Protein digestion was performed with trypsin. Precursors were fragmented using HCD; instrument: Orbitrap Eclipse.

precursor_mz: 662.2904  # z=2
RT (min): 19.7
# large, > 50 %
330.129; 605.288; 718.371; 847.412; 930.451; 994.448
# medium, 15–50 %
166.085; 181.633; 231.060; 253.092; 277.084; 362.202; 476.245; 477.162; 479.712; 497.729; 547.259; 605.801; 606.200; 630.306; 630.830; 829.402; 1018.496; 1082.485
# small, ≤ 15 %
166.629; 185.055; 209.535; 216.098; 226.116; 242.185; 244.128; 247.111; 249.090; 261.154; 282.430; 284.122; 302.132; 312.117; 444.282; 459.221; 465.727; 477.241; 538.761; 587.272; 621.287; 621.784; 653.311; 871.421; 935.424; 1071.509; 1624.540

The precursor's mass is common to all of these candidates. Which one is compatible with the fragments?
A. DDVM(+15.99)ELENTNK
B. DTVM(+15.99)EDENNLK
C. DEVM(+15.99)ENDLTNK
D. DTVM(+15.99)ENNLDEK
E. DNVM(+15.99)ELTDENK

Candidate A, DDVM(+15.99)ELENTNK. Count of matched b and y ions: 13 for A, 0 for B, 2 for C, 0 for D and 1 for E.

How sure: confident
Peak annotations:
216.098 → internal-NT
231.060 → b2+
244.128 → y2-NH3+
247.111 → internal-VM(+15.99)
249.090 → internal-M(+15.99)E-CO
261.154 → y2+
277.084 → internal-M(+15.99)E
302.132 → a3+
312.117 → b3-H2O+
330.129 → b3+
362.202 → y3+
459.221 → y4-NH3+
465.727 → y8-CH4SO++
476.245 → y4+
477.162 → b4+
497.729 → y8++
547.259 → y9++
587.272 → y5-H2O+
605.288 → y5+
606.200 → b5+
718.371 → y6+
829.402 → y7-H2O+
847.412 → y7+
930.451 → y8-CH4SO+
994.448 → y8+